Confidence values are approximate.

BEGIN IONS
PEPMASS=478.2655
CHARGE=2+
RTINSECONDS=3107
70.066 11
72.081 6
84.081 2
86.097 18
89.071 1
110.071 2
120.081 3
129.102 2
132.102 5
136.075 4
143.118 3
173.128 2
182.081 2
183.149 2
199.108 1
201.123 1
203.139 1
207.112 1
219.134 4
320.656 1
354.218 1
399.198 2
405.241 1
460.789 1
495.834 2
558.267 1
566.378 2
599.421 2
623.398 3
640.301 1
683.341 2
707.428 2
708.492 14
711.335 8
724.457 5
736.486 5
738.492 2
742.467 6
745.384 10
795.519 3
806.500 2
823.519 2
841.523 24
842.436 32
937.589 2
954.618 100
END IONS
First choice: LPGEREAAL, leaning; else ISNNGGPAII, doubtful
More than one sequence is compatible with the scan.
Marked peaks (top candidate):
- y8, 842.44
- imm(L/I), 86.10
- imm(P), 70.07
- y7, 745.38
- y1, 132.10
- a2, 183.15
- PGEREA internal, 640.30
- y2, 203.14

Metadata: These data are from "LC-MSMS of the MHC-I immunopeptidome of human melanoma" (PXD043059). Sample species: Homo sapiens. Sample conditions: extract: MHC class I immunoprecipitated peptides. No protease was added before measurement. The instrument was orbitrap.